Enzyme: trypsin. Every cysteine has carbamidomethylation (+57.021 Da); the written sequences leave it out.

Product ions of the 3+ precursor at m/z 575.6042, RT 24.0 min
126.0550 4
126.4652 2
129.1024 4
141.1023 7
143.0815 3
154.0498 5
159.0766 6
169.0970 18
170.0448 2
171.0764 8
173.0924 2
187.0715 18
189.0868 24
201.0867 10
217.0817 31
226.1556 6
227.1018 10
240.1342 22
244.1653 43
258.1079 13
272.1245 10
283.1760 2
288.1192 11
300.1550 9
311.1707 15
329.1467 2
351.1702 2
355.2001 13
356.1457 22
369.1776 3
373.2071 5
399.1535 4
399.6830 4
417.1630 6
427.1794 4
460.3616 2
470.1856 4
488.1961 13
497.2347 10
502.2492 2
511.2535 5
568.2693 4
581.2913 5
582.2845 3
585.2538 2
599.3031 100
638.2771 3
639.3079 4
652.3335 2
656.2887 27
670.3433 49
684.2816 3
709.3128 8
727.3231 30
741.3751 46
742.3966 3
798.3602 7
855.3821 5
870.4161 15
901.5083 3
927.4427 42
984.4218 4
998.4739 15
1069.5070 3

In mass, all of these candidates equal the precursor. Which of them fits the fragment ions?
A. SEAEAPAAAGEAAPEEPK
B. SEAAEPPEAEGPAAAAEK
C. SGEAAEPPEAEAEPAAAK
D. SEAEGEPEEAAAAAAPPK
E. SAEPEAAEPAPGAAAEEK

Answer: A, SEAEAPAAAGEAAPEEPK. Matched b and y ions by option: 21 for A, 4 for B, 0 for C, 4 for D and 5 for E.

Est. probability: 99%
Assignments:
129.1024 → y1-H2O
141.1023 → internal-AP-CO
143.0815 → internal-AA
159.0766 → internal-GE-CO
169.0970 → internal-AP
173.0924 → internal-EA-CO
187.0715 → internal-GE
189.0868 → a2
201.0867 → internal-EA
217.0817 → b2
226.1556 → y2-H2O
227.1018 → internal-PE
240.1342 → internal-APA
244.1653 → y2
258.1079 → internal-AGE
272.1245 → internal-AEA
288.1192 → b3
300.1550 → y5^2
311.1707 → internal-APAA
329.1467 → internal-AAGE
355.2001 → y3-H2O
356.1457 → internal-PEE
369.1776 → internal-AEAP
373.2071 → y3
399.1535 → b4-H2O
417.1630 → b4
427.1794 → internal-APEE
470.1856 → b5-H2O
488.1961 → b5
497.2347 → internal-PAAAGE
502.2492 → y4
581.2913 → y5-H2O
582.2845 → y5-NH3
585.2538 → b6
599.3031 → y5
638.2771 → b7-H2O
652.3335 → y6-H2O
656.2887 → b7
670.3433 → y6
709.3128 → b8-H2O
727.3231 → b8
741.3751 → y7
798.3602 → b9
855.3821 → b10
870.4161 → y8
927.4427 → y9
984.4218 → b11
998.4739 → y10
1069.5070 → y11